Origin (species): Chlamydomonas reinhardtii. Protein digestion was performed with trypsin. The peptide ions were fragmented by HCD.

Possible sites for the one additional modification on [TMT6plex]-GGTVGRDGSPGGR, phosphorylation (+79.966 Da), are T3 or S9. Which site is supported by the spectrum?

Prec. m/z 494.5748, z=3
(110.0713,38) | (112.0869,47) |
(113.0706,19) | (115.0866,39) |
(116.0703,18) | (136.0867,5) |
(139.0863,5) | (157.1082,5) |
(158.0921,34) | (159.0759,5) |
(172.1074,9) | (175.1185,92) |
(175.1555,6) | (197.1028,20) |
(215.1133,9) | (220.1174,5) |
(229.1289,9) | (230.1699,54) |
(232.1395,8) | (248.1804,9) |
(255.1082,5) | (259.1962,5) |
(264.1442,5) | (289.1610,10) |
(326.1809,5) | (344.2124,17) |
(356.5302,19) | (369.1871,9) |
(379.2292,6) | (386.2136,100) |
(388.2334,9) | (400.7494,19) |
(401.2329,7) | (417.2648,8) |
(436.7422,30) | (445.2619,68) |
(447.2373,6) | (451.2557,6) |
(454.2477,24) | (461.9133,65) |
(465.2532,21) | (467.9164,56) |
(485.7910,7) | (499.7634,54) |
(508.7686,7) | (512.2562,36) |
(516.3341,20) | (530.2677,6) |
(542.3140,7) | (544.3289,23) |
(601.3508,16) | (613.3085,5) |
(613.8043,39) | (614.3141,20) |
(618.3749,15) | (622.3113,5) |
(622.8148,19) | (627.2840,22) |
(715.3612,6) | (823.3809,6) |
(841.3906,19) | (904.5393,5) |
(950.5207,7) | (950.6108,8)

Looking at b7++ at 436.7422, b3 at 445.2619 and b4 at 544.3289, the match is with S9, not with T3. The residue carrying it is S9: [TMT6plex]-GGTVGRDGS[Phospho]PGGR.

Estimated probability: 99%
Fragment assignments: 112.0869 [imm R-NH3], 157.1082 [y1-H2O], 158.0921 [y1-NH3], 159.0759 [internal GT], 175.1185 [y1], 215.1133 [y2-NH3], 230.1699 [intact tag], 232.1395 [y2], 259.1962 [a1], 289.1610 [y3], 344.2124 [b2], 369.1871 [y4-NH3], 379.2292 [b6++], 386.2136 [y4], 417.2648 [a3], 436.7422 [b7++], 445.2619 [b3], 461.9133 [precursor-H3PO4+++], 465.2532 [b8++], 499.7634 [b9-H3PO4++], 512.2562 [y6-H3PO4], 516.3341 [a4], 544.3289 [b4], 601.3508 [b5], 627.2840 [y7-H3PO4]